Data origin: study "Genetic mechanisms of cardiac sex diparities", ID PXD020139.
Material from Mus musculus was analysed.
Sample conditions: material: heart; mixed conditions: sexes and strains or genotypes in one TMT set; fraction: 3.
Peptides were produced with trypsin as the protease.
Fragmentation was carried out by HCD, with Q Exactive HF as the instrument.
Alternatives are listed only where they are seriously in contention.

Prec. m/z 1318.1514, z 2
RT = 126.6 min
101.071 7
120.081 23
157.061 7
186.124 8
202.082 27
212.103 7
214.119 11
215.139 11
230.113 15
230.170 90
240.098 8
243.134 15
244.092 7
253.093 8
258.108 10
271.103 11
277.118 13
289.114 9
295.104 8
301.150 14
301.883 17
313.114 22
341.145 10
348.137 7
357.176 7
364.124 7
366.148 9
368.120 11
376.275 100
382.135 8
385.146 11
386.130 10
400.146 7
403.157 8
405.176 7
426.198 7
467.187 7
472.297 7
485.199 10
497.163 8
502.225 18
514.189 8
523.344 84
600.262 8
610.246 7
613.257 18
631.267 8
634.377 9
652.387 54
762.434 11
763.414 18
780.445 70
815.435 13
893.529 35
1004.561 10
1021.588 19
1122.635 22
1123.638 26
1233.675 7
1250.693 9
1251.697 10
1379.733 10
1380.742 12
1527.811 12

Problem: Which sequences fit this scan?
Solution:
1. IEGGSSNVFSMFEQTQIQEFK[+229.1629] (confident, 99%)

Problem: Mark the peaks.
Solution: y1 376.28, cleaved tag 230.17, y2 523.34, y4 780.45, y3 652.39, y5 893.53, int SN 202.08, y7 iso1 1123.64, imm F 120.08, y7 1122.64, y6 1021.59, y4-NH3 763.41, int QT 230.11, b2 243.13, int SNV 301.15, int FE 277.12, y9 iso1 1380.74, y4-H2O 762.43, int SSN-H2O 271.10, int NV 214.12, a2 215.14, y8 iso1 1251.70, y6-NH3 1004.56, y9 1379.73, int EQ 258.11, int FSM 366.15, y8 1250.69, int SSN 289.11, y3-H2O 634.38, int NV-CO 186.12, int EQ-H2O 240.10, int QT-H2O 212.10, y8-NH3 1233.68, imm Q 101.07, int FEQ 405.18, b4 357.18, int FSM-H2O 348.14, int EGG 244.09, b5-H2O 426.20

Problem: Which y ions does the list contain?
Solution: y1, y2, y3, y4, y5, y6, y7, y8 and y9.

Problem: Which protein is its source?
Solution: Myosin regulatory light chain 2, ventricular/cardiac muscle isoform (Myl2, P51667), residues 10 to 30; the same sequence is also encoded elsewhere (other genes: 1).